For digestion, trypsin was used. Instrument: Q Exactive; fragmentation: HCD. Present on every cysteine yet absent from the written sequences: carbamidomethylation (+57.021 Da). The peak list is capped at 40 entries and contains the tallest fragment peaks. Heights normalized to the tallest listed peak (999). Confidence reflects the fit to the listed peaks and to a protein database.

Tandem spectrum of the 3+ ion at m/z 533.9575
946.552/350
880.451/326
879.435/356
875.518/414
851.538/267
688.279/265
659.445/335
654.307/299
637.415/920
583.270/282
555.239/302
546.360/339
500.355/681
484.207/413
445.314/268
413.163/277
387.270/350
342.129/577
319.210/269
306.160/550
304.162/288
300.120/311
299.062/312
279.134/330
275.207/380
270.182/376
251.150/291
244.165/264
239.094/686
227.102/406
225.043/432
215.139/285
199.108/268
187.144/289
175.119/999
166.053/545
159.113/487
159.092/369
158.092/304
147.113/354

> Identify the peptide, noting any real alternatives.
APEDAAVASELTAVKK (99%)

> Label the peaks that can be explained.
- 147.113: y1
- 275.207: y2
- 445.314: y4
- 546.360: y5
- 659.445: y6
- 875.518: y8
- 946.552: y9
- 413.163: b4
- 484.207: b5
- 555.239: b6
- 654.307: b7
- 342.129: PED internal
- 583.270: PEDAAV internal

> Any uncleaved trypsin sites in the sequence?
1, namely after K15.